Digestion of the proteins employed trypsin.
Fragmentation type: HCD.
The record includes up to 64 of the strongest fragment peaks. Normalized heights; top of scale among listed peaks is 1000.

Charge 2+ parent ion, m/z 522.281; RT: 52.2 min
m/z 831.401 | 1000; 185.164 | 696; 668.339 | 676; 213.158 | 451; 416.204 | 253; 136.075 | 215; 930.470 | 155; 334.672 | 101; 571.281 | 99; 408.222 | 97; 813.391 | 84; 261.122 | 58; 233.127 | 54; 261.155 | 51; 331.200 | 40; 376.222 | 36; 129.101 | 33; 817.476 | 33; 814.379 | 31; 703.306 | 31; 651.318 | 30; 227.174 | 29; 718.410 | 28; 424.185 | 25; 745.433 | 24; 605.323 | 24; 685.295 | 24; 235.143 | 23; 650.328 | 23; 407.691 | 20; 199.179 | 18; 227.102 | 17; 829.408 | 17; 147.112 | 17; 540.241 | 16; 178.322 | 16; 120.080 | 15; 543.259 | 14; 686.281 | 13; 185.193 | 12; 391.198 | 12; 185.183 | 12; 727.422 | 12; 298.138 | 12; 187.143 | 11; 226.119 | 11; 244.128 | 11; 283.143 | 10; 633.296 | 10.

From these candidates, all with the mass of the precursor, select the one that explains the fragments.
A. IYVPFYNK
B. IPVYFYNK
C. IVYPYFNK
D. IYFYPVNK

Choose C, IVYPYFNK. In terms of matched b and y ions, the counts are 7 for A, 4 for B, 11 for C and 3 for D.

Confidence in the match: very high
Assignments:
m/z 147.112: y1+
m/z 261.155: y2+
m/z 408.222: y3+
m/z 571.281: y4+
m/z 668.339: y5+
m/z 334.672: y5++
m/z 831.401: y6+
m/z 416.204: y6++
m/z 930.470: y7+
m/z 213.158: b2+
m/z 376.222: b3+
m/z 129.101: y1-H2O+
m/z 244.128: y2-NH3+
m/z 391.198: y3-NH3+
m/z 651.318: y5-NH3+
m/z 814.379: y6-NH3+
m/z 407.691: y6-NH3++
m/z 185.164: a2+
m/z 233.127: int YP-CO
m/z 261.122: int YP
m/z 424.185: int YPY
m/z 120.080: imm(F)
m/z 136.075: imm(Y)